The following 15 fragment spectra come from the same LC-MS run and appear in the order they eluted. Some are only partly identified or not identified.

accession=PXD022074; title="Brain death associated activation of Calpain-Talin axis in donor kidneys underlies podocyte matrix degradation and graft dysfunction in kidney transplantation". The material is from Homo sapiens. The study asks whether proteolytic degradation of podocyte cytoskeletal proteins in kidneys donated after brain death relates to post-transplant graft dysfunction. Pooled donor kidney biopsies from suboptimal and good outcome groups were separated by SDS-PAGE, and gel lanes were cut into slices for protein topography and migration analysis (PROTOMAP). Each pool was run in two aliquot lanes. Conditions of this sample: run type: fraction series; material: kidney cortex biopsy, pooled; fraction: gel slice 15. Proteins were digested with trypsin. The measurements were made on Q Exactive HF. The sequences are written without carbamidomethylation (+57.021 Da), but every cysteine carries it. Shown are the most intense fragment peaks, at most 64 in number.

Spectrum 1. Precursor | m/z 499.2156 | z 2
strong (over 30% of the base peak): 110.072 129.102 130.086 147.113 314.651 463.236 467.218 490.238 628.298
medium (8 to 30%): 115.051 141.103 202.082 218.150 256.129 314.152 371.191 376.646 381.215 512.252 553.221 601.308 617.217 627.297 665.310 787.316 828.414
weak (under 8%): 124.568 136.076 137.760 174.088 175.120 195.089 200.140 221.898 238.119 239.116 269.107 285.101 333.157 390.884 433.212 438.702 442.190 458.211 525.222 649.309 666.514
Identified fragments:
  110.072 immonium H
  115.051 b2
  129.102 y1-H2O
  130.086 y1-NH3
  136.076 immonium Y
  147.113 y1
  174.088 a3
  200.140 y2-H2O
  202.082 b3
  218.150 y2
  381.215 y3
  442.190 y7^2
  467.218 p-CH4SO^2
  512.252 y4
  553.221 b6-CH4SO
  617.217 b6
  649.309 y5
  787.316 b8-CH4SO
Putative peptide: GGSM[+15.9949]HMYAK (55%); else GGSMHM[+15.9949]YAK (45%)
Positional isomers that this scan does not fully resolve.

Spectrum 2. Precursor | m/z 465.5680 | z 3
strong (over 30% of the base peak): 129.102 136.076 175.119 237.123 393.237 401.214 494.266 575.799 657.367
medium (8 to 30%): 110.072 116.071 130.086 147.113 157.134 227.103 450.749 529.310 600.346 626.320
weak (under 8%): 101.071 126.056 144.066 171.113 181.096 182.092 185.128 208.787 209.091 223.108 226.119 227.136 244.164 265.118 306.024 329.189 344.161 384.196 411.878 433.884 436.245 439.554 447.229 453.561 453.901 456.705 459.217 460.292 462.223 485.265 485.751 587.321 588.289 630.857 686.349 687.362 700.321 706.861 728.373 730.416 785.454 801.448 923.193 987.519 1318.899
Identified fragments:
  116.071 a1
  136.076 immonium Y
  144.066 b1
  175.119 y1
  227.103 b2-H2O
  237.123 internal-TY-CO
  265.118 internal-TY
  329.189 y6^2
  393.237 y7^2
  401.214 y3
  450.749 y8^2
  485.265 y9-H2O^2
  485.751 y9-NH3^2
  494.266 y9^2
  529.310 y4
  575.799 y10^2
  600.346 y5
  626.320 y11^2
  657.367 y6
  785.454 y7
  987.519 y9
Putative peptide: [+42.0106]-TTYSDKGAKPER (99%)

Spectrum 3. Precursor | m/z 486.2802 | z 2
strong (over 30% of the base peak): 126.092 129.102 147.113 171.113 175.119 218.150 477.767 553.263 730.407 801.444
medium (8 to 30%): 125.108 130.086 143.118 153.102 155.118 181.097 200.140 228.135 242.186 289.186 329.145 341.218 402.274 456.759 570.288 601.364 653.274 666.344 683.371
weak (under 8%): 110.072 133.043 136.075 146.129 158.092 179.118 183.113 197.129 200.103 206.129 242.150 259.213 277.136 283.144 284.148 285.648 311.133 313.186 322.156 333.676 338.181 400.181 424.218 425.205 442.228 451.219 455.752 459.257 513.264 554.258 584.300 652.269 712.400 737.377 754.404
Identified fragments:
  129.102 y1-H2O
  130.086 y1-NH3
  147.113 y1
  200.140 y2-H2O
  218.150 y2
  242.150 internal-VAA
  289.186 y3
  333.676 b6-NH3^2
  477.767 p-NH3^2
  584.300 b5
  666.344 b6-NH3
  683.371 b6
  737.377 b7-NH3
  754.404 b7
Putative peptide: KEQTPVAAK (70%)

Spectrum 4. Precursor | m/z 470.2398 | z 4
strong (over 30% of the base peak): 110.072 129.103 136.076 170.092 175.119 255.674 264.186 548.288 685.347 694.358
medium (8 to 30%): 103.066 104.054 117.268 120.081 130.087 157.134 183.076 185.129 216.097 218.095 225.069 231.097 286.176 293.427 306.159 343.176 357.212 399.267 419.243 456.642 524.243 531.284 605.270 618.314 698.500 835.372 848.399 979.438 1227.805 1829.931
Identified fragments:
  104.054 immonium M
  110.072 immonium H
  129.103 b2^2
  136.076 immonium Y
  157.134 internal-AI-CO
  175.119 y1
  185.129 internal-AI
  216.097 internal-NT
  231.097 internal-TE
  306.159 y2
  343.176 y5^2
  419.243 y3
  548.288 y4
  605.270 y9^2
  685.347 y5
  848.399 y6
  979.438 y7
Putative peptide: KKNAINTEMYHEIMR (99%)

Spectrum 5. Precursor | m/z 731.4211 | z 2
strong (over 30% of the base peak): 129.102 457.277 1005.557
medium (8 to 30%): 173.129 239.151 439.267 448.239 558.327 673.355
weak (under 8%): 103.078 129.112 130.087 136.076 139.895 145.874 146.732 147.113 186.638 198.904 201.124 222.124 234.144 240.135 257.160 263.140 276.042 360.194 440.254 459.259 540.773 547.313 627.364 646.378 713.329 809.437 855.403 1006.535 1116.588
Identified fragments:
  129.102 y1-H2O
  130.087 y1-NH3
  136.076 immonium Y
  147.113 y1
  173.129 a2
  201.124 b2
  234.144 y2
  257.160 internal-KQ
  263.140 internal-VY
  360.194 internal-PVY
  439.267 b4-H2O
  440.254 b4-NH3
  448.239 y4
  457.277 b4
  459.259 internal-PVYV
  547.313 y5
  558.327 internal-PVYVV
  646.378 y6
  673.355 internal-PVYVVD
  809.437 y7
  1005.557 y9
  1116.588 y10-NH3
Putative peptide: TVKQPVYVVDVSK (99%)

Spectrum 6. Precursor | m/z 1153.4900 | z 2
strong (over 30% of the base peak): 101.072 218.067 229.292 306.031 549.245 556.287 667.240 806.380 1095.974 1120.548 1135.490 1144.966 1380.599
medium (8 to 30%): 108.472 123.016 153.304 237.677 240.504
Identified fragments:
  101.072 immonium Q
  549.245 y4
  806.380 y6
  1095.974 y17^2
  1120.548 y9
  1144.966 p-NH3^2
Putative peptide: DFQYNEEEMKADKEEMNR (90%)

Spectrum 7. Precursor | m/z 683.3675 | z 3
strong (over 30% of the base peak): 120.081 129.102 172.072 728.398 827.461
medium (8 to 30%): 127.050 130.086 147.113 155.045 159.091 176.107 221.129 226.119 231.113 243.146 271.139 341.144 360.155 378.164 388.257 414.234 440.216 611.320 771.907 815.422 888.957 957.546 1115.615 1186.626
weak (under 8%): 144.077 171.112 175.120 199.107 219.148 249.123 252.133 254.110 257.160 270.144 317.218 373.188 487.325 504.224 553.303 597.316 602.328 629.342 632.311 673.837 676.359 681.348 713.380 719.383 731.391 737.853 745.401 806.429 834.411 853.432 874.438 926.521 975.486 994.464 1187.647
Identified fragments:
  120.081 immonium F
  129.102 y1-H2O
  130.086 y1-NH3
  147.113 y1
  221.129 a2
  231.113 b2-H2O
  249.123 b2
  257.160 y2-H2O
  341.144 internal-PQD
  360.155 b3-H2O
  378.164 b3
  388.257 y3
  414.234 y7^2
  440.216 internal-VPQD
  487.325 y4
  602.328 b5-NH3
  611.320 b11^2
  676.359 b6
  713.380 y6-NH3
  827.461 y7
  926.521 y8
  994.464 b9
Putative peptide: FTELKGTGCKVPQDVLQK (99%)

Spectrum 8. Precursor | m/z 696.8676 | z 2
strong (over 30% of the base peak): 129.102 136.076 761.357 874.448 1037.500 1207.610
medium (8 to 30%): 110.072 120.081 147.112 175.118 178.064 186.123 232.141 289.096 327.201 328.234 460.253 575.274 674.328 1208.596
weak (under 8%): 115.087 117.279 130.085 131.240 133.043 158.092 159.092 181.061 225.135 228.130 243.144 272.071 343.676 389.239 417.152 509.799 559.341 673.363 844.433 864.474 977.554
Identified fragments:
  136.076 immonium Y
  158.092 y1-NH3
  159.092 immonium W
  175.118 y1
  186.123 b2
  225.135 b3-H2O
  232.141 y2
  243.144 b3
  460.253 y4
  575.274 y5
  761.357 y6
  874.448 y7
  1037.500 y8
  1207.610 y10
Putative peptide: GKGIYLWDVEGR (99%)

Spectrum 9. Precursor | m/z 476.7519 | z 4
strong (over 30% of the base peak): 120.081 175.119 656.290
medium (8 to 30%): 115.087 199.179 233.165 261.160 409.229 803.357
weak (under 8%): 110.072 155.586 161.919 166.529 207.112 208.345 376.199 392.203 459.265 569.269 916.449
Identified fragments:
  110.072 immonium H
  115.087 a2
  120.081 immonium F
  175.119 y1
  233.165 internal-FL-CO
  261.160 internal-FL
  392.203 y3-NH3
  409.229 y3
  569.269 y4
  656.290 y5
  803.357 y6
  916.449 y7
Putative peptide: AANKELTFLLFSCPHR (90%)

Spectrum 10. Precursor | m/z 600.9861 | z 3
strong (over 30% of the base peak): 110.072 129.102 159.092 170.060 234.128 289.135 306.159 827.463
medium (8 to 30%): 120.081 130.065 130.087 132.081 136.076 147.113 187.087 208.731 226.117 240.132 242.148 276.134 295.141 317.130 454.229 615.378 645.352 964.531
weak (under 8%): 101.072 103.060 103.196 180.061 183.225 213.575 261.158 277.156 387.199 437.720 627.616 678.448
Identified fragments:
  101.072 immonium Q
  110.072 immonium H
  120.081 immonium F
  129.102 y1-H2O
  130.087 y1-NH3
  136.076 immonium Y
  147.113 y1
  159.092 immonium W
  261.158 y2
  276.134 internal-FQ
  277.156 internal-LY
  306.159 a2
  454.229 internal-PDLQ
  615.378 y5
  827.463 y7
  964.531 y8
Putative peptide: WFQLYVHPDLQLNK (90%)

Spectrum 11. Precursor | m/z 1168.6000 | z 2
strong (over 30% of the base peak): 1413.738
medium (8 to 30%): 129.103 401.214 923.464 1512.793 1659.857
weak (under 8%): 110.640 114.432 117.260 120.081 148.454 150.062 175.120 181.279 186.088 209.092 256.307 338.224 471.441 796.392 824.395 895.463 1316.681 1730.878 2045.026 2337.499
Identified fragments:
  120.081 immonium F
  175.120 y1
  186.088 internal-GQ
  401.214 y3
  824.395 b7
  895.463 a8
  923.464 b8
  1316.681 y11
  1413.738 y12
  1512.793 y13
  1659.857 y14
  1730.878 y15
  2045.026 y18
Putative peptide: YKGQEAFVPGFNIEELLPER (90%)

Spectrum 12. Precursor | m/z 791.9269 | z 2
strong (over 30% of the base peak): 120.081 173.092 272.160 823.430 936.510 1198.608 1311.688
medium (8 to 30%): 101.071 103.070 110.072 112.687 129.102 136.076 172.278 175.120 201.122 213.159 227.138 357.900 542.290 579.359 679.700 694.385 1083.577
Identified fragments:
  120.081 immonium F
  136.076 immonium Y
  173.092 b2
  175.120 y1
  213.159 internal-VL
  272.160 b3
  542.290 y8^2
  579.359 y4
  694.385 y5
  823.430 y6
  936.510 y7
  1083.577 y8
  1198.608 y9
  1311.688 y10
Putative peptide: TAVLDFIEDYLKR (99%)

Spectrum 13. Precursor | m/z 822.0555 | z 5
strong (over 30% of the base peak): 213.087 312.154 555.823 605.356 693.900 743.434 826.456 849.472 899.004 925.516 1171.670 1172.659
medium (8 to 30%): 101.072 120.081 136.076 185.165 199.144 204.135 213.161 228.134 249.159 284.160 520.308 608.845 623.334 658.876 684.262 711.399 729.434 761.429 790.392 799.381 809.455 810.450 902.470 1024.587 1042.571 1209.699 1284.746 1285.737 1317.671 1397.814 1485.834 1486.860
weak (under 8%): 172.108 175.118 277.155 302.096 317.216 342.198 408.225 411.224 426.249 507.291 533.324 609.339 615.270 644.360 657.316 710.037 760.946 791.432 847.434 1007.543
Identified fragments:
  101.072 immonium Q
  120.081 immonium F
  136.076 immonium Y
  199.144 internal-VV
  204.135 y2
  213.087 internal-PD
  228.134 internal-VQ
  249.159 a2
  277.155 b2
  302.096 internal-DAD
  312.154 internal-VPD
  317.216 y3
  342.198 y9^3
  408.225 internal-PPNV
  411.224 internal-VPDV
  507.291 internal-PPNVV
  608.845 b11^2
  693.900 b13^2
  743.434 b14^2
  809.455 b7
  826.456 y7
  849.472 b16^2
  899.004 b17^2
  925.516 y8
  1024.587 y9
  1171.670 y10
  1284.746 y11
  1397.814 y12
  1485.834 b14
Putative peptide: YLPGHKLPPNVVAVPDVVQAAEDADILIFVVPHQFIGK (90%)

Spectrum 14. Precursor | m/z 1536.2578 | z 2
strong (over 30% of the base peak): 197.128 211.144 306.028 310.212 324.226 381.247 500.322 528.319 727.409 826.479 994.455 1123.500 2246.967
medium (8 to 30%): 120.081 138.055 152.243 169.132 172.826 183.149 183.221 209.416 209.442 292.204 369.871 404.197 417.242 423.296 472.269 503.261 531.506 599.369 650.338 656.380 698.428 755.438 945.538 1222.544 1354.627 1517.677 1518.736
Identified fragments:
  120.081 immonium F
  169.132 a2
  197.128 b2
  292.204 b3-H2O
  310.212 b3
  324.226 internal-PLI
  381.247 internal-PLIG
  417.242 y4
  423.296 b4
  528.319 internal-PLIGF
  698.428 b7
  755.438 b8
  826.479 b9
  994.455 y11
  1123.500 y12
Putative peptide: VPLIGFAGAPWTLMTYMVEGGGSSTMAQAK (90%)

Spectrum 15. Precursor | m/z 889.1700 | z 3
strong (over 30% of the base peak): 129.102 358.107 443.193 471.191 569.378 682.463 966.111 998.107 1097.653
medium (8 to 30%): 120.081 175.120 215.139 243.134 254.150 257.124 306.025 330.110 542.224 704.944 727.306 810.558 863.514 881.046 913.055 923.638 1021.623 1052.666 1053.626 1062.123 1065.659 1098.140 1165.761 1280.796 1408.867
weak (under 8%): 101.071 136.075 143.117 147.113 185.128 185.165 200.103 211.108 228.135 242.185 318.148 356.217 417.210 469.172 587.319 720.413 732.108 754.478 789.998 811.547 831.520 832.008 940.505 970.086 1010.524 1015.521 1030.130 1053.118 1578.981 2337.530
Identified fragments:
  101.071 immonium Q
  175.120 y1
  257.124 internal-AQG
  356.217 internal-LEI
  569.378 y5
  682.463 y6
  704.944 y12^2
  727.306 b7-NH3
  754.478 y13^2
  789.998 y14^2
  810.558 y7
  923.638 y8
  1052.666 y9
  1165.761 y10
  1280.796 y11
  1408.867 y12
  1578.981 y14
Putative peptide: CDVIAQGIVMAVKDLEIKIPVVVR (90%)